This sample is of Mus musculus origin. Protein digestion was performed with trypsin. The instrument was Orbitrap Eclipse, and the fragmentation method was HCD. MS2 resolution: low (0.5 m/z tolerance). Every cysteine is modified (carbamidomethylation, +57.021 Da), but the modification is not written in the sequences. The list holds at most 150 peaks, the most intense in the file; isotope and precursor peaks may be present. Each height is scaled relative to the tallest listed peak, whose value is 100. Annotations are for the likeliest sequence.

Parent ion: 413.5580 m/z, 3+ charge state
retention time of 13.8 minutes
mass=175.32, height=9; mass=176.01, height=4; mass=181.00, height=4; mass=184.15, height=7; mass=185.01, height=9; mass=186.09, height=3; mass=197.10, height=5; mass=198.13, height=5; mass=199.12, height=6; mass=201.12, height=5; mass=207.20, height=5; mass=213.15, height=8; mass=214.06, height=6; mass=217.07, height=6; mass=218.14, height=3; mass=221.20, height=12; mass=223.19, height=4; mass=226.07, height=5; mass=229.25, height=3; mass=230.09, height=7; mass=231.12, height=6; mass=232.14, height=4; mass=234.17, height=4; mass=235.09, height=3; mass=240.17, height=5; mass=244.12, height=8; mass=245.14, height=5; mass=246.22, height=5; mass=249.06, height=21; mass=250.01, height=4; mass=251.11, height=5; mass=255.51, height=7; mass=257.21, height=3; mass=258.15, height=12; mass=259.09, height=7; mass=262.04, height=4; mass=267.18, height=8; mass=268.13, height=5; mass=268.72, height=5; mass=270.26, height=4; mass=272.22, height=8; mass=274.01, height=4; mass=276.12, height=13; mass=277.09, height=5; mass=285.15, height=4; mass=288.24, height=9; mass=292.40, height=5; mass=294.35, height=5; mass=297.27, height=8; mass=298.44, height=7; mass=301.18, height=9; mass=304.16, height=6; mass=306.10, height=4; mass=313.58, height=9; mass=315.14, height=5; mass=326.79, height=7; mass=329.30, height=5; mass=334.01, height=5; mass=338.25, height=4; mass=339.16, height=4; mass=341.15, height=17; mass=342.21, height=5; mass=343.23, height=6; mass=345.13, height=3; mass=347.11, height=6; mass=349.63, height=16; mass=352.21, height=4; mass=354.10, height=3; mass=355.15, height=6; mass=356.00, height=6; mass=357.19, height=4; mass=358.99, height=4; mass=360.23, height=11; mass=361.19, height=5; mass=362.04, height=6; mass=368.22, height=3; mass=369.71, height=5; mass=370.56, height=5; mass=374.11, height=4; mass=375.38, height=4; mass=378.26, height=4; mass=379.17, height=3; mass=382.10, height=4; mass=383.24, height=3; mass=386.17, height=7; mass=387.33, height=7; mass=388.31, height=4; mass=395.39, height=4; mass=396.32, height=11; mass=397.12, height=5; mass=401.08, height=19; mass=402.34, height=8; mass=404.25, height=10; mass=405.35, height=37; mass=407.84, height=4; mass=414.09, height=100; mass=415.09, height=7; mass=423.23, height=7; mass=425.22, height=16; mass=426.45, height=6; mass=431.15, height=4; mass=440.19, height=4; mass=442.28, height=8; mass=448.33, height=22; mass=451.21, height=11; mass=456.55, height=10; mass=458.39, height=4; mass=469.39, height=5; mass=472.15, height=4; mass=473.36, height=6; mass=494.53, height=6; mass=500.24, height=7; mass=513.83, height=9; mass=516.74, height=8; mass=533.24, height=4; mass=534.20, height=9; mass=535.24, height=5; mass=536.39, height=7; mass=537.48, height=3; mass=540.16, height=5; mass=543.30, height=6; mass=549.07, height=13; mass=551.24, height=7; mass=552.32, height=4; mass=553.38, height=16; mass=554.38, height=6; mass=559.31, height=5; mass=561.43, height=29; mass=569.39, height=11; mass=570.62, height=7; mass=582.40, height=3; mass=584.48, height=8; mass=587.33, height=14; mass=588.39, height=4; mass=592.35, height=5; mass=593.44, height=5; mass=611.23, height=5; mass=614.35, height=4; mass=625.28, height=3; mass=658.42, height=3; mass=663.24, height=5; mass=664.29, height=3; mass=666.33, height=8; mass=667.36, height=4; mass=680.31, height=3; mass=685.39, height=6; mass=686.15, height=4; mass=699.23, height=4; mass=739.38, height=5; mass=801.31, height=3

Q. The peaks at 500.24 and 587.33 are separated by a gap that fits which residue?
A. Gap of 87.09 observed, consistent with residue mass 87.03 for serine (S).

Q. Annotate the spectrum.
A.
ion	m/z
y(2) +IR	288.24
y(3) +H	425.22
y(4) +Q	553.38
y(6) +SV	739.38
b(3) +RDE	401.08
b(4) +V	500.24
b(5) +S	587.33
b(5)(2+)	294.35
a(2)	244.12
y(4) isotope	554.38
b(5) isotope	588.39

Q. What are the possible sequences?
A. RDEVSVQHIR
Match probability: 99%